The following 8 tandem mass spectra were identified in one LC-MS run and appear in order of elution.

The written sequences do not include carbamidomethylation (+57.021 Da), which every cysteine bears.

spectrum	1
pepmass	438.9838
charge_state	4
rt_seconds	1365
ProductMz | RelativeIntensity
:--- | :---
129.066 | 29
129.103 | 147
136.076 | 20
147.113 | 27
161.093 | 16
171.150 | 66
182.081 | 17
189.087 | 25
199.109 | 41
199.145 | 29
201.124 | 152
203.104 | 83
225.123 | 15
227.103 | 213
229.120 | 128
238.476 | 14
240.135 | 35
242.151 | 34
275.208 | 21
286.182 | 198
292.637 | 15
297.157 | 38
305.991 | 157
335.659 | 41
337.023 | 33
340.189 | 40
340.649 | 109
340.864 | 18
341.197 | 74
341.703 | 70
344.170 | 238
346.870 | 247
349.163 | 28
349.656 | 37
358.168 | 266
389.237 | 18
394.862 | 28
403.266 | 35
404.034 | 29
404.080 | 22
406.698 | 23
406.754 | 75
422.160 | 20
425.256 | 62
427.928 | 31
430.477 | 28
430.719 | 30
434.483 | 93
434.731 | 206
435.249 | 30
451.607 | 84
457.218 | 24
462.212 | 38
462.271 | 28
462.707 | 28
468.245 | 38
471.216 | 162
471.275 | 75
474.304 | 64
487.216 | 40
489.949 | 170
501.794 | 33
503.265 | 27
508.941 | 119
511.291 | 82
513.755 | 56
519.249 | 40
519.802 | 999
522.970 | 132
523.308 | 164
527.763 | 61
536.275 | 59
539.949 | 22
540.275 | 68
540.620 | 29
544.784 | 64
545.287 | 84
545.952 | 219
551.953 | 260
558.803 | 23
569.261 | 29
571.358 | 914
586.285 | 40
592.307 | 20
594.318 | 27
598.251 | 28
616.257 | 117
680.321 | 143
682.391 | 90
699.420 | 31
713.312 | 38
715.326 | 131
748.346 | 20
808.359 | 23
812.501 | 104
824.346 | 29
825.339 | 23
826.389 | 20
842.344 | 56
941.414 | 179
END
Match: VEKDNEPEIQPAQKK (near certain, 99%)
Chemical formula: C75H125N21O27
Calculated monoisotopic mass: 1751.9054 Da
Source protein: PiggyBac transposable element-derived protein 1 (PGBD1, Q96JS3)
Species: Homo sapiens
Peak assignments:
  147.113 y1+ +K
  275.208 y2+ +K
  403.266 y3+ +Q
  474.304 y4+ +A
  571.358 y5+ +P
  286.182 y5++
  699.420 y6+ +Q
  812.501 y7+ +I
  406.754 y7++
  471.275 y8++ +E
  519.802 y9++ +P
  346.870 y9+++
  508.941 y13+++
  551.953 y14+++ +E
  229.120 b2+ +VE
  586.285 b5+ +KDN
  715.326 b6+ +E
  358.168 b6++
  406.698 b7++ +P
  941.414 b8+ +E
  471.216 b8++
  527.763 b9++ +I
  536.275 b14+++
  129.103 y1-H2O+
  682.391 y6-NH3+
  462.271 y8-H2O++
  511.291 y9-NH3++
  340.189 b3-NH3+
  569.261 b5-NH3+
  349.163 b6-H2O++
  349.656 b6-NH3++
  462.212 b8-H2O++
  462.707 b8-NH3++
  519.249 b9-NH3++
  201.124 a2+
  434.483 parent-H2O++++
  434.731 parent-NH3++++
  199.109 EP-CO internal
  227.103 EP internal
  242.151 IQ internal
  297.157 QPA internal
  468.245 PEIQ internal
  487.216 EKDN internal

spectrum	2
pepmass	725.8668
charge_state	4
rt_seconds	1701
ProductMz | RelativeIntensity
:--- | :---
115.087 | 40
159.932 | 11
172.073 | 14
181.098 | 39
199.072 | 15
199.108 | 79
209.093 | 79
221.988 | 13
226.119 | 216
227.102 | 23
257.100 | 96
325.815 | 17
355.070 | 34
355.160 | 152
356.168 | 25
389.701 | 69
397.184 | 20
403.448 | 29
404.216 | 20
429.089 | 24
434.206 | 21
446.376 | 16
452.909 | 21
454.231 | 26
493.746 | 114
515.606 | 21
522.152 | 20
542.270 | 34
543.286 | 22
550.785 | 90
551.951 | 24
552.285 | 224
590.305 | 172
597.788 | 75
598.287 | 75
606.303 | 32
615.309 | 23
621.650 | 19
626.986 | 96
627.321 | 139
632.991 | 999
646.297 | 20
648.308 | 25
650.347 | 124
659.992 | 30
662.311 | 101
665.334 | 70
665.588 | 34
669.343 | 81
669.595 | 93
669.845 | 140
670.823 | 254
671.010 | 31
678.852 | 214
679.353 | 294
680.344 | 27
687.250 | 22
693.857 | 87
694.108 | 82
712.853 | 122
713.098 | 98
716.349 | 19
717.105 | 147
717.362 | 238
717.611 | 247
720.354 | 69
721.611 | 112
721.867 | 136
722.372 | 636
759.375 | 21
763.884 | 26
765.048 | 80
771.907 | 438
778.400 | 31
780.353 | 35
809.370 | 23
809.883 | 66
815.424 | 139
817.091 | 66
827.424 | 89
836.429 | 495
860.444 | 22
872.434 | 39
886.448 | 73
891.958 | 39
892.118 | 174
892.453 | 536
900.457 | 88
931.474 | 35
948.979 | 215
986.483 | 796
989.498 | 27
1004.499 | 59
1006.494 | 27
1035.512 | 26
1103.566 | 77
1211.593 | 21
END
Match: EPPQRPQGNPQEVSGPVPHGSAHLQEK (near certain, 99%)
Chemical formula: C124H194N40O41
Calculated monoisotopic mass: 2899.4325 Da
Source protein: PiggyBac transposable element-derived protein 1 (PGBD1, Q96JS3)
Species: Homo sapiens
Peak assignments:
  404.216 y3+ +QEK
  1006.494 y9+
  1103.566 y10+ +P
  552.285 y10++
  650.347 y12++ +PV
  678.852 y13++ +G
  452.909 y13+++
  722.372 y14++ +S
  771.907 y15++ +V
  836.429 y16++ +E
  900.457 y17++ +Q
  948.979 y18++ +P
  632.991 y18+++
  671.010 y19+++ +N
  765.048 y22+++ +PQG
  817.091 y23+++ +R
  892.118 y25+++ +PQ
  669.343 y25++++
  227.102 b2+ +EP
  1004.499 b9+
  615.309 b11++ +PQ
  989.498 y9-NH3+
  543.286 y10-H2O++
  669.845 y13-H2O++
  827.424 y16-H2O++
  891.958 y17-NH3++
  209.093 b2-H2O+
  434.206 b4-H2O+
  590.305 b5-H2O+
  815.424 b7-H2O+
  872.434 b8-H2O+
  986.483 b9-H2O+
  493.746 b9-H2O++
  542.270 b10-H2O++
  1211.593 b11-H2O+
  606.303 b11-H2O++
  670.823 b12-H2O++
  720.354 b13-H2O++
  763.884 b14-H2O++
  199.108 a2+
  721.611 parent-NH3++++
  172.073 GN internal
  226.119 PQ internal
  355.160 PQE internal
  397.184 PQGN internal
  454.231 PQEV internal
  598.287 PQEVSG internal
  669.595 y25++++ M+1
  679.353 y13++ M+1
  721.867 parent-NH3++++ M+1
  892.453 y25+++ M+1

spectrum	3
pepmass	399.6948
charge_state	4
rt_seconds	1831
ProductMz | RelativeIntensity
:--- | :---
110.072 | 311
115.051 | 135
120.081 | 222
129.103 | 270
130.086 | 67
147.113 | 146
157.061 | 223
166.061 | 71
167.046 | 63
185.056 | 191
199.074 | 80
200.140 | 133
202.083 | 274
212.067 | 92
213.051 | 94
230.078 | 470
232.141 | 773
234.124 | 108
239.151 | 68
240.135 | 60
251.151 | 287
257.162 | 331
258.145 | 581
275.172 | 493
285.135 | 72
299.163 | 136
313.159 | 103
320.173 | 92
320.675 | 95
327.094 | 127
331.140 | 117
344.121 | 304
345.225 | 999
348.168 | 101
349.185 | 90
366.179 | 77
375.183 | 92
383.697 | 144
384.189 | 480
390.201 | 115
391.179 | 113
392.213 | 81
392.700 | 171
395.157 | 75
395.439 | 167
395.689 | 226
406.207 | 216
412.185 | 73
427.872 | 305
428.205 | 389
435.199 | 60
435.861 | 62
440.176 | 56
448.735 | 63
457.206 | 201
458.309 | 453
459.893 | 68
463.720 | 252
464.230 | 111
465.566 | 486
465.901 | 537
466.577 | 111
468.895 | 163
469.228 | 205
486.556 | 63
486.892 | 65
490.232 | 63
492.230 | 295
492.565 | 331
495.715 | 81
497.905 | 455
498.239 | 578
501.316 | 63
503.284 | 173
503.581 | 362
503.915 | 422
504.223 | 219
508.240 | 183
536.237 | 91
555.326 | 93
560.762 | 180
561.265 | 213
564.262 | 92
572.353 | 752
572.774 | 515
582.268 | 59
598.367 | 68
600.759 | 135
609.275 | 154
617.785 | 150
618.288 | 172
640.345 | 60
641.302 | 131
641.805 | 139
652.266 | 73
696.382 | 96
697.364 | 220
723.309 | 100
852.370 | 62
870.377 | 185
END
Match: SNLHFADNGHLDQK (near certain, 99%)
Chemical formula: C68H102N22O23
Calculated monoisotopic mass: 1594.7488 Da
Source protein: PiggyBac transposable element-derived protein 1 (PGBD1, Q96JS3)
Species: Homo sapiens
Peak assignments:
  147.113 y1+ +K
  275.172 y2+ +Q
  390.201 y3+ +D
  503.284 y4+ +L
  640.345 y5+ +H
  320.675 y5++
  697.364 y6+ +G
  349.185 y6++
  406.207 y7++ +N
  463.720 y8++ +D
  572.774 y10++ +FA
  641.302 y11++ +H
  427.872 y11+++
  465.566 y12+++ +L
  503.581 y13+++ +N
  202.083 b2+ +SN
  129.103 y1-H2O+
  130.086 y1-NH3+
  257.162 y2-H2O+
  258.145 y2-NH3+
  490.232 y9-H2O++
  564.262 y10-NH3++
  185.056 b2-NH3+
  435.199 b4-NH3+
  582.268 b5-NH3+
  395.439 parent-NH3++++
  366.179 HLD internal
  110.072 H immonium
  120.081 F immonium
  395.689 parent-NH3++++ M+1
  428.205 y11+++ M+1
  465.901 y12+++ M+1
  503.915 y13+++ M+1
  641.805 y11++ M+1

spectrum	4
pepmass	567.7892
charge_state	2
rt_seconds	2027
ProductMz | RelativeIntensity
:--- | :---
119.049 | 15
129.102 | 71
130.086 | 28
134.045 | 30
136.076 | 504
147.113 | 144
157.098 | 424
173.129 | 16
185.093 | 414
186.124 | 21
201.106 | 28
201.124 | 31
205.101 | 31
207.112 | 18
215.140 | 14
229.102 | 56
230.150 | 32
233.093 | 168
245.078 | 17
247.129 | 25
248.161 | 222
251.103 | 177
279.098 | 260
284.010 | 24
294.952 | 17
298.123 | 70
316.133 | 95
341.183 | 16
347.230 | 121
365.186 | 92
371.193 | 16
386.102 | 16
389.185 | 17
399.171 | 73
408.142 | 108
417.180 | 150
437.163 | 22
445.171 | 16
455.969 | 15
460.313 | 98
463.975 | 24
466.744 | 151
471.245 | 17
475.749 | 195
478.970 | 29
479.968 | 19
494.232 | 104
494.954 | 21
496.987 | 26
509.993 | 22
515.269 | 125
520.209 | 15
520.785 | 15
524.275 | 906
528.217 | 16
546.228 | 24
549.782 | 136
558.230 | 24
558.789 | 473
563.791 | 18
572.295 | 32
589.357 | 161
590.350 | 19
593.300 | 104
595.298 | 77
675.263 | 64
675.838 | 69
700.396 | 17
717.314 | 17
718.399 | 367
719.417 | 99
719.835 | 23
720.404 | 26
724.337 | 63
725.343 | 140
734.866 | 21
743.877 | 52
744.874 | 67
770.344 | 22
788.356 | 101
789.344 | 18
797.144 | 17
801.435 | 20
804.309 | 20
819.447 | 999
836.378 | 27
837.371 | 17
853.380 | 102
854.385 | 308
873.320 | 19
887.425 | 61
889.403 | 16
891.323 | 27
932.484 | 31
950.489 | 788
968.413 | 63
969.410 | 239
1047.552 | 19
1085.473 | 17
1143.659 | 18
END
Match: SPMTEEIVTK (near certain, 99%)
Chemical formula: C48H83N11O18S
Calculated monoisotopic mass: 1133.5638 Da
Source protein: PiggyBac transposable element-derived protein 1 (PGBD1, Q96JS3)
Species: Homo sapiens
Peak assignments:
  147.113 y1+ +K
  248.161 y2+ +T
  347.230 y3+ +V
  460.313 y4+ +I
  589.357 y5+ +E
  718.399 y6+ +E
  819.447 y7+ +T
  950.489 y8+ +M
  475.749 y8++
  1047.552 y9+ +P
  524.275 y9++
  185.093 b2+ +SP
  316.133 b3+ +M
  417.180 b4+ +T
  546.228 b5+ +E
  675.263 b6+ +E
  788.356 b7+ +I
  887.425 b8+ +V
  129.102 y1-H2O+
  130.086 y1-NH3+
  230.150 y2-H2O+
  700.396 y6-H2O+
  801.435 y7-H2O+
  932.484 y8-H2O+
  466.744 y8-H2O++
  515.269 y9-H2O++
  298.123 b3-H2O+
  399.171 b4-H2O+
  528.217 b5-H2O+
  770.344 b7-H2O+
  157.098 a2+
  389.185 a4+
  558.789 parent-H2O++
  173.129 VT-CO internal
  201.106 PM-CO internal
  201.124 VT internal
  229.102 PM internal
  471.245 EEIV internal

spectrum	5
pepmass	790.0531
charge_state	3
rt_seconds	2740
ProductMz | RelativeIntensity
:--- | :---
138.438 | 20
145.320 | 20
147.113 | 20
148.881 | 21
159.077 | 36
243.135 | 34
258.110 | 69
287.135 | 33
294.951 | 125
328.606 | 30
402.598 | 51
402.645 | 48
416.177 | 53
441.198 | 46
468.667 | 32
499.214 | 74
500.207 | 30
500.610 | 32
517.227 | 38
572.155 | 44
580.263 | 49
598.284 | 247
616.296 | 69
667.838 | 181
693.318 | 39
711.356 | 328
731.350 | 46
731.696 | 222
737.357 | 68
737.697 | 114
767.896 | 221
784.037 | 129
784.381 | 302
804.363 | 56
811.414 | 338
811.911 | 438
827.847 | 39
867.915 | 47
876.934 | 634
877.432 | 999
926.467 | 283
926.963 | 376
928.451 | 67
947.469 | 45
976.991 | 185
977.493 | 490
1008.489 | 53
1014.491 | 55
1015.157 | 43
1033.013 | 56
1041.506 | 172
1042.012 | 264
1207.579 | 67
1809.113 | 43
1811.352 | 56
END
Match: SAQETVMSLSPM(+15.99)TEEIVTKDR (very likely, 90%)
Chemical formula: C97H166N26O38S2
Calculated monoisotopic mass: 2367.1298 Da
Source protein: PiggyBac transposable element-derived protein 1 (PGBD1, Q96JS3)
Species: Homo sapiens
Peak assignments:
  667.838 y11++
  711.356 y12++ +S
  767.896 y13++ +L
  811.414 y14++ +S
  876.934 y15++ +M
  926.467 y16++ +V
  976.991 y17++ +T
  1041.506 y18++ +E
  159.077 b2+ +SA
  287.135 b3+ +Q
  416.177 b4+ +E
  517.227 b5+ +T
  616.296 b6+ +V
  499.214 b5-H2O+
  500.207 b5-NH3+
  598.284 b6-H2O+
  784.381 parent-NH3+++
  243.135 EI internal
  258.110 QE internal
  811.911 y14++ M+1
  877.432 y15++ M+1
  926.963 y16++ M+1
  1042.012 y18++ M+1

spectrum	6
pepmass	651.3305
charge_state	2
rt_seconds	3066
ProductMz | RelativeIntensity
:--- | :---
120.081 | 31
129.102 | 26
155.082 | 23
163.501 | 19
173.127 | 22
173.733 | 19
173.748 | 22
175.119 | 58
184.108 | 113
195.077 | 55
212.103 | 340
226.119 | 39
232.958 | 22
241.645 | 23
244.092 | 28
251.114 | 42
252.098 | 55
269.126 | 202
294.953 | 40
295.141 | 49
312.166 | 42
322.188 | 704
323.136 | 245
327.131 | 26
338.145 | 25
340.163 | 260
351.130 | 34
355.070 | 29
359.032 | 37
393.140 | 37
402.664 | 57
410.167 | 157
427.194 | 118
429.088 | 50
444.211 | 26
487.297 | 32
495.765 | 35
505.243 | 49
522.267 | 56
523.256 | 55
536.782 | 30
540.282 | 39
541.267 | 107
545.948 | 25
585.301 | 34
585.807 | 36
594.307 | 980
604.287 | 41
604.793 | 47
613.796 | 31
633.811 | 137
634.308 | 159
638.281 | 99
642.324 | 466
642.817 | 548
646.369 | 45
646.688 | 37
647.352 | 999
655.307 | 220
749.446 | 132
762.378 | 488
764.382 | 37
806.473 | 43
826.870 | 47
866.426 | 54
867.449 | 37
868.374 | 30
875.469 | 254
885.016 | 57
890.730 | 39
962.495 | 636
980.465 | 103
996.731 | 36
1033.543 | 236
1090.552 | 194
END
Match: NPGASLDPLDFR (near certain, 99%)
Chemical formula: C57H88N16O19
Calculated monoisotopic mass: 1300.6412 Da
Source protein: PiggyBac transposable element-derived protein 1 (PGBD1, Q96JS3)
Species: Homo sapiens
Peak assignments:
  175.119 y1+ +R
  322.188 y2+ +F
  647.352 y5+ +PLD
  762.378 y6+ +D
  875.469 y7+ +L
  962.495 y8+ +S
  1033.543 y9+ +A
  1090.552 y10+ +G
  594.307 y11++ +P
  212.103 b2+ +NP
  269.126 b3+ +G
  340.163 b4+ +A
  427.194 b5+ +S
  540.282 b6+ +L
  655.307 b7+ +D
  980.465 b10+ +PLD
  536.782 y10-H2O++
  585.301 y11-H2O++
  195.077 b2-NH3+
  251.114 b3-H2O+
  252.098 b3-NH3+
  323.136 b4-NH3+
  410.167 b5-NH3+
  522.267 b6-H2O+
  523.256 b6-NH3+
  638.281 b7-NH3+
  184.108 a2+
  312.166 a4+
  642.324 parent-H2O++
  642.817 parent-NH3++
  155.082 PG internal
  226.119 PGA internal
  120.081 F immonium
  585.807 y11-H2O++ M+1

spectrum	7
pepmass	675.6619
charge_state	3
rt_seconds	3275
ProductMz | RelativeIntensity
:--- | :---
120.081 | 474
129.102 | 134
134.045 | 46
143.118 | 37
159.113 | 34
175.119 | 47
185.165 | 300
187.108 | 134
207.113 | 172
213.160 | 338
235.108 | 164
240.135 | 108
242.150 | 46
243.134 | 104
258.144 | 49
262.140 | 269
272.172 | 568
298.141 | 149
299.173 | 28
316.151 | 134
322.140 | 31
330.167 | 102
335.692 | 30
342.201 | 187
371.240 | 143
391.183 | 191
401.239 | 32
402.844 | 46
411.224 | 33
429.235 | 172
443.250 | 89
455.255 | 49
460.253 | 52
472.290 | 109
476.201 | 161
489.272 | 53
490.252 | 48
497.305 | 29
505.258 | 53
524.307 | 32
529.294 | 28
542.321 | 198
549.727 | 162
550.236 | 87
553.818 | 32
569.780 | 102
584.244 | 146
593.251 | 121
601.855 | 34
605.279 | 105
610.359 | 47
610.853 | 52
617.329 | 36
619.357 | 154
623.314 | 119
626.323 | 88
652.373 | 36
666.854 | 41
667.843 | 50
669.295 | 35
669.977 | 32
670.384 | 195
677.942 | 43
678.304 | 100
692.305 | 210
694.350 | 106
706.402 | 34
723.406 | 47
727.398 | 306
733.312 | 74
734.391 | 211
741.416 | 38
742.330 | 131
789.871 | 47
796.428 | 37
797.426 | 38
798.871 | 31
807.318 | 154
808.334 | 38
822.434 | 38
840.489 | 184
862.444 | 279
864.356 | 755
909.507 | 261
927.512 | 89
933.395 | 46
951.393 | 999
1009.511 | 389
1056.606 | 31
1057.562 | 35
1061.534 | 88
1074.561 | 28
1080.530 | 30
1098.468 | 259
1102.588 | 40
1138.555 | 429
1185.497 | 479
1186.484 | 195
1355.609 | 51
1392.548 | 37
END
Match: VSELLQGLSFSGDSDVEKD (near certain, 99%)
Chemical formula: C86H137N21O35
Calculated monoisotopic mass: 2023.9586 Da
Source protein: PiggyBac transposable element-derived protein 1 (PGBD1, Q96JS3)
Species: Homo sapiens
Peak assignments:
  134.045 y1+ +D
  262.140 y2+ +K
  391.183 y3+ +E
  490.252 y4+ +V
  605.279 y5+ +D
  692.305 y6+ +S
  864.356 y8+ +GD
  951.393 y9+ +S
  476.201 y9++
  1098.468 y10+ +F
  549.727 y10++
  1185.497 y11+ +S
  593.251 y11++
  1355.609 y13+ +GL
  678.304 y13++
  742.330 y14++ +Q
  798.871 y15++ +L
  187.108 b2+ +VS
  316.151 b3+ +E
  429.235 b4+ +L
  542.321 b5+ +L
  670.384 b6+ +Q
  727.398 b7+ +G
  840.489 b8+ +L
  927.512 b9+ +S
  933.395 y9-H2O+
  584.244 y11-H2O++
  669.295 y13-H2O++
  789.871 y15-H2O++
  298.141 b3-H2O+
  411.224 b4-H2O+
  524.307 b5-H2O+
  652.373 b6-H2O+
  909.507 b9-H2O+
  1057.562 b10-NH3+
  159.113 a2+
  401.239 a4+
  669.977 parent-NH3+++
  207.113 SF-CO internal
  235.108 SF internal
  240.135 EK-H2O internal
  242.150 LQ internal
  243.134 EL internal
  258.144 EK internal
  299.173 LQG internal
  322.140 SFS internal
  330.167 SEL internal
  443.250 SELL internal
  120.081 F immonium

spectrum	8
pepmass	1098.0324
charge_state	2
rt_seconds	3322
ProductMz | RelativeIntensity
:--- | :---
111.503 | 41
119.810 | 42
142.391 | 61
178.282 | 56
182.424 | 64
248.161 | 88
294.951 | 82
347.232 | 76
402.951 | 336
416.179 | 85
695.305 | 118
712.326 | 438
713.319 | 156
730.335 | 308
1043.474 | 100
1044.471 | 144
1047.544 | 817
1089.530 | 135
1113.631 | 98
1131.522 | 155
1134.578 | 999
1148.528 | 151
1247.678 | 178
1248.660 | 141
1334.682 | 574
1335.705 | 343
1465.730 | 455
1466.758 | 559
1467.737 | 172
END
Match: NSAQETVMSLSPMTEEIVTK (very likely, 90%)
Chemical formula: C91H155N23O35S2
Calculated monoisotopic mass: 2194.0497 Da
Source protein: PiggyBac transposable element-derived protein 1 (PGBD1, Q96JS3)
Species: Homo sapiens
Peak assignments:
  248.161 y2+ +TK
  347.232 y3+ +V
  1047.544 y9+
  1134.578 y10+ +S
  1247.678 y11+ +L
  1334.682 y12+ +S
  1465.730 y13+ +M
  730.335 b7+
  1148.528 b11+
  712.326 b7-H2O+
  713.319 b7-NH3+
  1043.474 b10-H2O+
  1044.471 b10-NH3+
  1089.530 parent-NH3++
  416.179 SAQE internal

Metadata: The sample was prepared from Homo sapiens. The experiment used HCD for fragmentation.